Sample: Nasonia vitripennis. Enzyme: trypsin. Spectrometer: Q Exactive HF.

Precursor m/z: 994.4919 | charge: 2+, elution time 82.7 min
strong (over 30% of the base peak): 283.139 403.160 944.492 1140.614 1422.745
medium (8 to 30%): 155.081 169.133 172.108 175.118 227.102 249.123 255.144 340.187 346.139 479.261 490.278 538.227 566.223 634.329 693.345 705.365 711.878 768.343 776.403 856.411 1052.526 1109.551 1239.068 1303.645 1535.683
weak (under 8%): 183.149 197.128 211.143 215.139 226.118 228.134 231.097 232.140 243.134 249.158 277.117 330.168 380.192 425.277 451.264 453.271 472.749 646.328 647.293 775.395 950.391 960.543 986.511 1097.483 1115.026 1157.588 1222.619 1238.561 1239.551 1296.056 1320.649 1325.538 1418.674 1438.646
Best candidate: (pyro)-QSFGYPGQPVPAAAGSPFAR
Estimated probability: 99%
Next best: none in contention
Modifications: cyclisation to pyroglutamate on the N-terminus
Chemical formula: C92H130N24O26
Precursor mass error: +5.2 ppm
Bond coverage: 10 of 19
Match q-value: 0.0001
From protein: Uncharacterized protein (100118785, A0A7M7G1N3)
Organism: Nasonia vitripennis
Peak assignments: internal PG 155.081 | internal PV-CO 169.133 | y1 175.118 | internal PV 197.128 | internal QP 226.118 | internal PGQ 283.139 | b3 346.139 | internal PGQP 380.192 | b4 403.160 | y10²⁺ 472.749 | internal PGQPV 479.261 | y4 490.278 | a5 538.227 | b5 566.223 | y6 634.329 | y7 705.365 | y15²⁺ 711.878 | y8 776.403 | y10 944.492 | y12 1140.614 | y15 1422.745